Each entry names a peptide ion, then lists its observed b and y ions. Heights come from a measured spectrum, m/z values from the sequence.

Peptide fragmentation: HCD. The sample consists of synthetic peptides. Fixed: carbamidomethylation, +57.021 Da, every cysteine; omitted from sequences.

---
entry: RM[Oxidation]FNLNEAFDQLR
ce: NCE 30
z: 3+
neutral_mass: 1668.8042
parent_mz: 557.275
peak_mz: [175.119, 288.203, 304.144, 339.682, 396.695, 416.262, 451.212, 461.216, 531.289, 565.255, 678.357, 749.394, 792.382, 878.437, 921.425, 992.480]
rel_int: [8, 5, 4, 9, 4, 20, 4, 18, 43, 40, 100, 39, 18, 18, 11, 14]
ion: ["y1", "y2", "b2", "y5^2+", "b6^2+", "y3", "b3", "b7^2+", "y4", "b4", "y5", "y6", "b6", "y7", "b7", "y8"]

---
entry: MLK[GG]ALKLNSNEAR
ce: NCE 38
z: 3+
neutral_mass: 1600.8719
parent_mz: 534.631
peak_mz: [175.119, 245.132, 246.156, 375.199, 466.251, 487.270, 489.242, 522.793, 558.307, 576.274, 614.348, 679.381, 690.317, 735.923, 803.401, 931.496, 1044.580, 1115.617]
rel_int: [22, 9, 43, 9, 26, 18, 16, 10, 24, 48, 3, 40, 96, 9, 100, 48, 32, 30]
ion: ["y1", "b2", "y2", "y3", "y8^2+", "b3", "y4", "y9^2+", "b4", "y5", "b10^2+", "y11^2+", "y6", "y12^2+", "y7", "y8", "y9", "y10"]

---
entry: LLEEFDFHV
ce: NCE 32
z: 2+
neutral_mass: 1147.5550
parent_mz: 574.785
peak_mz: [227.175, 255.145, 332.658, 356.218, 402.214, 517.241, 664.309, 793.352, 922.394, 1035.478]
rel_int: [58, 67, 6, 7, 34, 21, 34, 37, 100, 29]
ion: ["b2", "y2", "y5^2+", "b3", "y3", "y4", "y5", "y6", "y7", "y8"]

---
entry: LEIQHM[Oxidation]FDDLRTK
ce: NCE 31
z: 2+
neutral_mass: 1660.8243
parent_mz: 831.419
peak_mz: [147.113, 243.134, 248.160, 356.218, 404.262, 484.277, 517.346, 589.785, 621.336, 632.373, 653.814, 710.356, 747.400, 758.367, 768.371, 774.877, 894.468, 1030.466, 1041.503, 1145.493, 1178.562, 1306.621]
rel_int: [6, 73, 6, 24, 8, 8, 100, 27, 16, 27, 8, 37, 12, 6, 8, 6, 41, 12, 27, 24, 31, 6]
ion: ["y1", "b2", "y2", "b3", "y3", "b4", "y4", "y9^2+", "b5", "y5", "y10^2+", "y11^2+", "y6", "b12^2+", "b6", "y12^2+", "y7", "b8", "y8", "b9", "y9", "y10"]

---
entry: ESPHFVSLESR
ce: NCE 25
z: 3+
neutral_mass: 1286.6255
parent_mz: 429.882
peak_mz: [175.119, 196.100, 217.082, 252.642, 262.151, 296.158, 391.194, 451.194, 487.756, 504.278, 536.283, 579.799, 591.310, 598.262, 690.378, 697.330, 784.362, 837.446]
rel_int: [4, 2, 2, 11, 37, 7, 100, 1, 11, 37, 22, 3, 46, 2, 4, 1, 2, 6]
ion: ["y1", "y3^2+", "b2", "y4^2+", "y2", "y5^2+", "y3", "b4", "y8^2+", "y4", "y9^2+", "y10^2+", "y5", "b5", "y6", "b6", "b7", "y7"]

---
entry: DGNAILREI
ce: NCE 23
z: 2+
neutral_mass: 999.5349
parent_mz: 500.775
peak_mz: [132.102, 173.056, 261.145, 287.099, 358.136, 414.751, 417.246, 435.227, 471.220, 530.330, 584.304, 643.414, 714.451, 740.405, 828.494, 869.448]
rel_int: [5, 6, 3, 32, 40, 4, 25, 3, 11, 100, 3, 61, 32, 7, 4, 8]
ion: ["y1", "b2", "y2", "b3", "b4", "y7^2+", "y3", "b8^2+", "b5", "y4", "b6", "y5", "y6", "b7", "y7", "b8"]

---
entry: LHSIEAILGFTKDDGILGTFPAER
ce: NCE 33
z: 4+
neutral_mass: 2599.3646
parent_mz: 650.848
peak_mz: [175.119, 236.629, 251.150, 304.162, 310.164, 326.177, 338.182, 375.199, 451.266, 472.251, 580.309, 619.320, 651.346, 661.358, 710.381, 713.390, 720.367, 760.391, 764.430, 770.904, 777.389, 799.415, 833.925, 855.957, 862.436, 877.514, 890.473, 912.499, 918.978, 934.536, 1003.557, 1060.579, 1081.604, 1182.652, 1290.632]
rel_int: [16, 18, 29, 1, 5, 2, 8, 9, 2, 100, 6, 23, 75, 2, 2, 2, 14, 10, 30, 1, 51, 16, 2, 9, 5, 9, 11, 2, 2, 6, 1, 3, 5, 3, 1]
ion: ["y1", "y4^2+", "b2", "y2", "y5^2+", "b6^2+", "b3", "y3", "b4", "y4", "b5", "y5", "b6", "b19^3+", "b20^3+", "b13^2+", "y6", "y14^2+", "b7", "b14^2+", "y7", "b15^2+", "y15^2+", "b16^2+", "y16^2+", "b8", "y8", "b17^2+", "y17^2+", "b9", "y9", "y10", "b10", "b11", "y12"]

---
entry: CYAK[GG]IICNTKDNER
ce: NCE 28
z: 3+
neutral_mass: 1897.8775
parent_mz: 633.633
peak_mz: [175.119, 324.101, 381.691, 395.138, 418.204, 438.712, 518.727, 533.231, 575.269, 631.812, 637.276, 661.326, 750.360, 752.880, 762.374, 788.399, 869.931, 876.417, 1023.475, 1036.448, 1149.532, 1262.616]
rel_int: [14, 21, 6, 14, 7, 5, 25, 12, 29, 49, 7, 9, 11, 45, 10, 100, 15, 13, 14, 17, 13, 6]
ion: ["y1", "b2", "y6^2+", "b3", "y3", "y7^2+", "y8^2+", "y4", "y9^2+", "y10^2+", "b4", "y5", "b5", "y11^2+", "y6", "y12^2+", "y13^2+", "y7", "b7", "y8", "y9", "y10"]

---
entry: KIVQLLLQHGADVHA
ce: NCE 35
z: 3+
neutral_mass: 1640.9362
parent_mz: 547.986
peak_mz: [221.108, 227.114, 242.186, 326.182, 341.255, 348.244, 353.667, 417.696, 441.209, 469.313, 474.238, 512.246, 530.780, 537.345, 565.856, 569.268, 582.397, 587.322, 651.352, 658.888, 695.481, 700.886, 706.327, 757.428, 808.565, 834.385, 936.624, 947.469, 1060.553]
rel_int: [4, 100, 19, 50, 8, 2, 31, 2, 4, 6, 6, 4, 8, 4, 2, 29, 12, 8, 8, 31, 10, 17, 27, 4, 6, 4, 6, 10, 6]
ion: ["y4^2+", "y2", "b2", "y3", "b3", "b6^2+", "y7^2+", "y8^2+", "y4", "b4", "y9^2+", "y5", "y10^2+", "b9^2+", "b10^2+", "y6", "b5", "y11^2+", "y12^2+", "b12^2+", "b6", "y13^2+", "y7", "y14^2+", "b7", "y8", "b8", "y9", "y10"]

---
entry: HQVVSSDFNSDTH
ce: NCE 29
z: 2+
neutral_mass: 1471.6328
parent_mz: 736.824
peak_mz: [156.077, 257.124, 266.125, 365.193, 372.151, 459.183, 464.262, 551.294, 573.226, 638.326, 659.289, 668.294, 720.295, 753.353, 835.322, 900.421, 922.354, 1009.386, 1014.464, 1101.496, 1108.454, 1207.523, 1216.523, 1317.571, 1335.581]
rel_int: [56, 41, 100, 41, 8, 12, 26, 4, 10, 2, 13, 4, 16, 9, 6, 4, 10, 29, 4, 2, 32, 45, 13, 11, 6]
ion: ["y1", "y2", "b2", "b3", "y3", "y4", "b4", "b5", "y5", "b6", "b12^2+", "y12^2+", "y6", "b7", "y7", "b8", "y8", "y9", "b9", "b10", "y10", "y11", "b11", "b12", "y12"]

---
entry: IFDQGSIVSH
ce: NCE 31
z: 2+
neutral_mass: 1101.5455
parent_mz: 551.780
peak_mz: [156.077, 243.109, 261.160, 342.177, 364.190, 376.187, 421.704, 455.261, 495.238, 504.245, 542.293, 561.267, 599.315, 648.299, 727.373, 761.383, 842.400, 989.469]
rel_int: [26, 44, 47, 29, 4, 16, 2, 9, 10, 2, 12, 2, 52, 3, 17, 1, 100, 34]
ion: ["y1", "y2", "b2", "y3", "y7^2+", "b3", "y8^2+", "y4", "y9^2+", "b4", "y5", "b5", "y6", "b6", "y7", "b7", "y8", "y9"]

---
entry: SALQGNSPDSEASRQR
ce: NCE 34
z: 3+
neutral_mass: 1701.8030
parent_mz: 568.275
peak_mz: [159.076, 175.119, 272.160, 303.178, 309.178, 417.215, 474.728, 523.255, 566.771, 617.348, 623.792, 652.303, 716.332, 755.368, 772.874, 833.422]
rel_int: [10, 3, 5, 1, 2, 19, 2, 16, 11, 1, 10, 100, 43, 3, 15, 3]
ion: ["b2", "y1", "b3", "y2", "y5^2+", "y7^2+", "y8^2+", "y9^2+", "y10^2+", "y5", "y11^2+", "y12^2+", "y13^2+", "b8", "y14^2+", "y7"]

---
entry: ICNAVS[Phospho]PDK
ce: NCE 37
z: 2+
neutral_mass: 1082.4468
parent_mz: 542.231
peak_mz: [147.113, 262.140, 274.122, 359.193, 388.165, 526.191, 810.339, 970.370]
rel_int: [89, 12, 50, 100, 10, 20, 23, 10]
ion: ["y1", "y2", "b2", "y3", "b3", "y4", "y7", "y8"]